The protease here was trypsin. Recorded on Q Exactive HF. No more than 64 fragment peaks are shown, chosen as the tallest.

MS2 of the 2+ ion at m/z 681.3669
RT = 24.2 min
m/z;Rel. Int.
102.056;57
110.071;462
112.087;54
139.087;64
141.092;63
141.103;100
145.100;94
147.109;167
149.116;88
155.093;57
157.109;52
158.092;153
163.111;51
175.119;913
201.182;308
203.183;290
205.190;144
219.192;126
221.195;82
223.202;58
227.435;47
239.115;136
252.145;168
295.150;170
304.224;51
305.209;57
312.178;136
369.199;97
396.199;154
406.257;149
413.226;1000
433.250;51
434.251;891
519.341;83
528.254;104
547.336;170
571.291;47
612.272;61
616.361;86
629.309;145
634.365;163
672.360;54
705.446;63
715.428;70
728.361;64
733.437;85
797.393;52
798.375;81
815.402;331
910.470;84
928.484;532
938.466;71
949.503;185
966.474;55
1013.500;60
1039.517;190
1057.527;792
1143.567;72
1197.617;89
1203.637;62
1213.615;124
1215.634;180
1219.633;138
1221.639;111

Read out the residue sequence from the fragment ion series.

The neutral mass of the precursor (m/z 681.3669, 2+) is 1360.719 Da.

y ladder, read from the C-terminal end, beginning with water plus a proton (19.018):
y1 175.119: +156.101 = R
y2 312.178: +137.059 = H
y3 413.226: +101.048 = T
y4 528.254: +115.028 = a gap consistent with D
y5 629.309: +101.055 = T
y6 728.361: +99.052 = V
y7 815.402: +87.041 = S
y8 928.484: +113.082 = L/I
From the final y ion to the full peptide (MH+): 433.24 = E with the terminal +304.21

Start at 1.007 (a proton) and follow the b series from the N-terminus:
b1 434.251: +433.244 = E with the terminal +304.21
b2 547.336: +113.085 = L/I
b3 634.365: +87.029 = S
b4 733.437: +99.072 = V
b6 949.503: +216.066 = possibly D + T, or E + S
From the final b ion to the full peptide (MH+, water subtracted): 394.21 = a gap (residues unknown)

Putting the steps together: [iTRAQ8plex]-ELSVT[115.028 Da]THR. This is not a full sequence. Leu and Ile weigh the same, so both are written L.

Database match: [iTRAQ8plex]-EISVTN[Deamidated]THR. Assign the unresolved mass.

Gap 115.028 -> N[Deamidated] (115.027)
Its calculated mass is 1360.725 Da, and the precursor gives 1360.719.

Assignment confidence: confident
Interpreted peaks: 175.12 [y1 +R], 312.18 [y2 +H], 413.23 [y3 +T], 528.25 [y4 +N[Deamidated]], 629.31 [y5 +T], 728.36 [y6 +V], 815.40 [y7 +S], 928.48 [y8 +I], 434.25 [b1 +[iTRAQ8plex]-E], 547.34 [b2 +I], 634.37 [b3 +S], 733.44 [b4 +V], 949.50 [b6 +TN[Deamidated]], 157.11 [y1-18], 158.09 [y1-17], 295.15 [y2-17], 396.20 [y3-17], 612.27 [y5-17], 797.39 [y7-18], 798.38 [y7-17], 910.47 [y8-18], 616.36 [b3-18], 715.43 [b4-18], 406.26 [a1], 519.34 [a2], 705.45 [a4], 672.36 [prec-18^2], 239.12 [int TH], 102.06 [imm E], 110.07 [imm H], 112.09 [imm R-17], 305.21 [whole tag]